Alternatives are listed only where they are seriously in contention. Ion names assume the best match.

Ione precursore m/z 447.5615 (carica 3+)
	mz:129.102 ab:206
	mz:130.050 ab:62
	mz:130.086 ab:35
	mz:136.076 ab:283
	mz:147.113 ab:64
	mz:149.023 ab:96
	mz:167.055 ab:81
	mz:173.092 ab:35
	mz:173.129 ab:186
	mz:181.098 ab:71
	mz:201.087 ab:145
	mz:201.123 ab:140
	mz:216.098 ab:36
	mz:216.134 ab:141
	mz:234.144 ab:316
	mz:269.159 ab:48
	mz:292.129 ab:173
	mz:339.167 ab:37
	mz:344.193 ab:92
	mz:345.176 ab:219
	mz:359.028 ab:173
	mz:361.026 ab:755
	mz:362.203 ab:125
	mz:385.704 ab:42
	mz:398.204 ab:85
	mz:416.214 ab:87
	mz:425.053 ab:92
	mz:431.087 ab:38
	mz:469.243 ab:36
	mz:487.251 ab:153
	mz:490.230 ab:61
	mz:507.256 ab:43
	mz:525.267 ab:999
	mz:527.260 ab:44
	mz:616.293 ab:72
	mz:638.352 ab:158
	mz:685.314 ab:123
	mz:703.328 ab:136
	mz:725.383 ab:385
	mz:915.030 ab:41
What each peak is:
147.113  y1 +K
234.144  y2 +S
362.203  y3 +Q
525.267  y4 +Y
638.352  y5 +L
725.383  y6 +S
216.134  b2 +SK
416.214  b4 +AE
487.251  b5 +A
616.293  b6 +E
703.328  b7 +S
129.102  y1-H2O
130.086  y1-NH3
344.193  y3-H2O
345.176  y3-NH3
173.092  y3-NH3++
507.256  y4-H2O
269.159  b3-H2O
398.204  b4-H2O
469.243  b5-H2O
685.314  b7-H2O
173.129  int(SL-CO)
201.087  int(AE)
201.123  int(SL)
216.098  int(QS)
292.129  int(YQ)
136.076  imm Y
Candidates:
* SKAEAESLYQSK, almost certain, 99%
Calculated monoisotopic mass: 1339.6620 Da; Mass error: +0.5 ppm; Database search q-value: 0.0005; From protein: Keratin, type II cytoskeletal 1 (KRT1, P04264); Position in protein: 365-376

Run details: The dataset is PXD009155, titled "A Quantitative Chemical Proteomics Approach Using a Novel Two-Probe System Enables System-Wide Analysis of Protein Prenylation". Species listed for the study: Homo sapiens and Mus musculus. Enzymatic digestion was performed using trypsin. The spectra were recorded on Q Exactive.